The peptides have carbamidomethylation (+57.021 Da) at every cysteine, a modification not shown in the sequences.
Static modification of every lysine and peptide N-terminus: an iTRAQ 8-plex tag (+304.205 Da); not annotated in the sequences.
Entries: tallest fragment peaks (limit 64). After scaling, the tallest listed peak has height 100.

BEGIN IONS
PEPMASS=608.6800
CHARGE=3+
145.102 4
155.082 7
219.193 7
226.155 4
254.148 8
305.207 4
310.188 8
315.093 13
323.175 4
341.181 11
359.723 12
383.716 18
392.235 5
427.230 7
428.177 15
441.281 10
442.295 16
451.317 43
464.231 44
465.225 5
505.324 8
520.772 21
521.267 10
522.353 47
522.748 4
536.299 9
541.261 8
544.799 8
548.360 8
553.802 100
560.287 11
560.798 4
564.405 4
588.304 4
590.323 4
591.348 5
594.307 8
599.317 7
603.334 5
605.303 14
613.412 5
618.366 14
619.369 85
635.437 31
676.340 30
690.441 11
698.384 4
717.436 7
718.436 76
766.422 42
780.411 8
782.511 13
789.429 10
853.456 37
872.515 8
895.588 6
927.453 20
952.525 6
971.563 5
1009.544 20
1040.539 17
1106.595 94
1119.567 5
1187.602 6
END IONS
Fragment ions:
553.802  y10^2
1106.595  y10
619.369  b3
718.436  b4
766.422  y6
853.456  y7
1009.544  y9
383.716  y6^2
341.181  PGVS internal
690.441  a4
254.148  VPG internal
872.515  b6
505.324  b2
544.799  y10-H2O^2
427.230  y7^2
155.082  PG internal
952.525  y8
603.334  y11^2
Shortlist:
1. SLNVPGVSPFLFSR [99%]
Precursor error: -3.6 ppm; Taxon: Phaeodactylum tricornutum; Precursor neutral mass: 1823.018 Da

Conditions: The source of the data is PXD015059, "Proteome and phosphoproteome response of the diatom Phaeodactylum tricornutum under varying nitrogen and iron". The sample comes from Phaeodactylum tricornutum. Experimental condition: material: cells. Digest: trypsin. Mass spectrometer: LTQ Orbitrap Velos.